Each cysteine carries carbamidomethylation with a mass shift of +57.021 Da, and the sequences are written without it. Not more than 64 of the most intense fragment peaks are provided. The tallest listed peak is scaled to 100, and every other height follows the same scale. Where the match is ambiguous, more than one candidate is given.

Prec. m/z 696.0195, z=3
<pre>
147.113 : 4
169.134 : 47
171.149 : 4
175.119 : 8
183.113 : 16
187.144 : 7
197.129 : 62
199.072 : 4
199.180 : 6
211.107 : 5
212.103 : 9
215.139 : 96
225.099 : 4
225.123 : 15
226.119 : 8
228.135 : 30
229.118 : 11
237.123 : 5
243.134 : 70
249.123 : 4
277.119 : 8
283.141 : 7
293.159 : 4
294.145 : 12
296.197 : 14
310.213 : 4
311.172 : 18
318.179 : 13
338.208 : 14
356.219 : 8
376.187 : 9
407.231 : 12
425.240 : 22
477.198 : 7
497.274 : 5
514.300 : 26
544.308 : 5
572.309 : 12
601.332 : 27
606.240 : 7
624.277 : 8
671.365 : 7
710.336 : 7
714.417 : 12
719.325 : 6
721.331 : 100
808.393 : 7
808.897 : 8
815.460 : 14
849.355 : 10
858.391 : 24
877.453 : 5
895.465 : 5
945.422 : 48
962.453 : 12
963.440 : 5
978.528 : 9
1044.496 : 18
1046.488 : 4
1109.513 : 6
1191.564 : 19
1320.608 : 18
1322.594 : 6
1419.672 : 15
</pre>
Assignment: ELLNPVVEFVSHPSTTCR via the M+1 peak (tentative, 60%) / ELLN[Deamidated]PVVEFVSHPSTTCR (doubtful, 30%)
Deamidation and a 13C precursor both add about 1 Da.
Source protein: DNA-dependent protein kinase catalytic subunit (PRKDC, P78527)
Location: 2453-2470
Precursor neutral mass: 2085.037 Da (M+1 peak)
Peak labels for the leading candidate: 169.134 internal PV-28, 175.119 y1, 197.129 internal PV, 211.107 internal VE-18, 212.103 internal NP, 215.139 a2, 225.099 internal SH, 225.123 b2-18, 228.135 internal LN, 229.118 internal VE, 243.134 b2, 249.123 internal EF-28, 277.119 internal EF, 296.197 internal PVV, 311.172 internal NPV, 338.208 b3-18, 356.219 b3, 376.187 internal VEF, 425.240 internal PVVE, 572.309 internal PVVEF, 624.277 y5, 710.336 y12^2+, 721.331 y6, 808.393 y14^2+, 808.897 y14^2+ isotope, 858.391 y7, 945.422 y8, 1044.496 y9, 1191.564 y10, 1320.608 y11, 1419.672 y12

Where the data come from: The biological material was derived from Homo sapiens. Sample conditions: material: cell line; strain: CAOV3. The protease here was trypsin. The peptide ions were fragmented by HCD.